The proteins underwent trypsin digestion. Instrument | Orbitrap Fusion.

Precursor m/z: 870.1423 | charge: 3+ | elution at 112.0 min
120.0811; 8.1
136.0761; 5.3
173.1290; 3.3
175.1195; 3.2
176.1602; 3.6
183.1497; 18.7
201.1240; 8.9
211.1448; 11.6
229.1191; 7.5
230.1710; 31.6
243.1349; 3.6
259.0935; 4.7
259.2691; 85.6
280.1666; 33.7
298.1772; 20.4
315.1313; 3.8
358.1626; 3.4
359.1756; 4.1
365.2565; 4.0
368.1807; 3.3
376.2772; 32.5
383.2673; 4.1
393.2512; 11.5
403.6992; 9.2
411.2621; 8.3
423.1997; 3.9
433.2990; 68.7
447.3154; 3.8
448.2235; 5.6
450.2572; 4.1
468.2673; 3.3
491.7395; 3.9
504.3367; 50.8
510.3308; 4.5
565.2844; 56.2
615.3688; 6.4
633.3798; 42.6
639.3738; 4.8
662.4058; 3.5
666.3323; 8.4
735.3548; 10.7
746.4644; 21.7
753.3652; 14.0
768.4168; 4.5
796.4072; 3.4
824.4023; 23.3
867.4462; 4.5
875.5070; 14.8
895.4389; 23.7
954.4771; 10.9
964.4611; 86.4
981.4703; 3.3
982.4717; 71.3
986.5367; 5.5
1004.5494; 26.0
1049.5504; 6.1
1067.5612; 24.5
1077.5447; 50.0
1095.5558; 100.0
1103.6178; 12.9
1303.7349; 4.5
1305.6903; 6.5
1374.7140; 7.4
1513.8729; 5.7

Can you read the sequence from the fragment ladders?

The precursor is at m/z 870.1423, its charge is 3+, and its neutral mass is 2607.405 Da.

Series: y; read from: C-terminus; start: water plus a proton (19.018):
y1 376.2772: +357.2594 = K(+229.16)
y2 433.2990: +57.0218 = G
y3 504.3367: +71.0377 = A
y4 633.3798: +129.0431 = E
y5 746.4644: +113.0846 = L/I
y6 875.5070: +129.0426 = E
y7 1004.5494: +129.0424 = E
y8 1103.6178: +99.0684 = V
y10 1303.7349: +200.1171 = tentatively L/I + S, or T + V, order unknown
y12 1513.8729: +210.1380 = tentatively L/I + P, order unknown
From the final y ion to the whole peptide (MH+): 1094.54 = residues not identified by this step

b series, reading in from the N-terminus, initial value a proton (1.007):
b2 450.2572: +449.2499 = tentatively G + Y, after taking off the terminal +229.16, order unknown
b3 565.2844: +115.0272 = possibly D
b4 666.3323: +101.0479 = T
b5 753.3652: +87.0329 = S
b6 824.4023: +71.0371 = A
b7 895.4389: +71.0366 = A
b8 982.4717: +87.0328 = S
b9 1095.5558: +113.0841 = L/I
b11 1305.6903: +210.1345 = tentatively L/I + P, order unknown

The steps fix (449.2499 Da)(115.0272 Da)TSAASL(210.1345 Da)(200.1171 Da)VEELEAGK(tmt), where a mass stands for residues that they leave open. L stands for leucine or isoleucine, which have the same mass.

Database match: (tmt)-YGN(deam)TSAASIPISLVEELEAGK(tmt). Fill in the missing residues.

449.2499: (tmt)-YG, 449.248 by calculation
115.0272: N(deam), 115.027 by calculation
210.1345: PI, 210.137 by calculation
200.1171: SL, 200.116 by calculation
The whole peptide comes to 2607.405 Da, against 2607.405 measured.

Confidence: 0.99
Peaks accounted for: 136.0761 (immonium Y), 173.1290 (internal SI-CO), 183.1497 (internal IP-CO), 201.1240 (internal SI), 211.1448 (internal IP), 229.1191 (internal VE), 230.1710 (whole tag), 243.1349 (internal EL), 259.0935 (internal EE), 280.1666 (internal SIP-H2O), 298.1772 (internal SIP), 358.1626 (internal VEE), 376.2772 (y1), 411.2621 (internal SIPI), 433.2990 (y2), 450.2572 (b2), 504.3367 (y3), 510.3308 (internal PISLV), 565.2844 (b3), 615.3688 (y4-H2O), 633.3798 (y4), 639.3738 (internal PISLVE), 666.3323 (b4), 735.3548 (b5-H2O), 746.4644 (y5), 753.3652 (b5), 796.4072 (a6), 824.4023 (b6), 867.4462 (a7), 875.5070 (y6), 895.4389 (b7), 954.4771 (a8), 964.4611 (b8-H2O), 982.4717 (b8), 986.5367 (y7-H2O), 1004.5494 (y7), 1067.5612 (a9), 1077.5447 (b9-H2O), 1095.5558 (b9), 1103.6178 (y8), 1303.7349 (y10), 1305.6903 (b11), 1374.7140 (b12-H2O), 1513.8729 (y12)